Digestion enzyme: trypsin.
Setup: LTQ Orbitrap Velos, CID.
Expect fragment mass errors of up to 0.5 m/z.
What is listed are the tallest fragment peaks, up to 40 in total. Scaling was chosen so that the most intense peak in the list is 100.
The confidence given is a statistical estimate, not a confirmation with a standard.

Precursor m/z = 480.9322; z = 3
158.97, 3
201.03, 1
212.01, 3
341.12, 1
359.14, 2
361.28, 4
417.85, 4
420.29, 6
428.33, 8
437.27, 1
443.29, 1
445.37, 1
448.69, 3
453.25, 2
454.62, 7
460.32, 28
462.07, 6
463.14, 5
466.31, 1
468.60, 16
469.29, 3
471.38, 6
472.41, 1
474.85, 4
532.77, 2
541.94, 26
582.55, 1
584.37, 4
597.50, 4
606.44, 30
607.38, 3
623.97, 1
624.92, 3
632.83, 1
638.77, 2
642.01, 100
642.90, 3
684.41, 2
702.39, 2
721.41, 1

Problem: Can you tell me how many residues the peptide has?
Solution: 14 amino acid residues.

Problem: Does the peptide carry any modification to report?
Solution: Nope.

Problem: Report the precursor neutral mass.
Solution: 1439.775 Da, the result of (m/z minus 1.00728) times 3.

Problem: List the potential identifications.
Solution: GTAEFTLHLGGPLK
Posterior probability: 0.99

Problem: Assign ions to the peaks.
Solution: 158.97 is b2 | 212.01 is b3-18 | 359.14 is b4 | 417.85 is y8^2+ | 420.29 is b8-18^2+ | 428.33 is y12^3+ | 468.60 is y9^2+ | 471.38 is y5 | 472.41 is y5 13C | 541.94 is y10^2+ | 584.37 is y6 | 606.44 is y11^2+ | 642.01 is y12^2+

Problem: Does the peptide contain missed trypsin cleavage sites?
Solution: No, none.

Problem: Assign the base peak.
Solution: At m/z 642.01 the ion is y12^2+, which denotes the last 12 residues (AEFTLHLGGPLK), charge 2+.

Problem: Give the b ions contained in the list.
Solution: b2 and b4.

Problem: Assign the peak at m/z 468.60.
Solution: Peak at m/z 468.60, assigned y9^2+: the last 9 residues (TLHLGGPLK), charge 2+.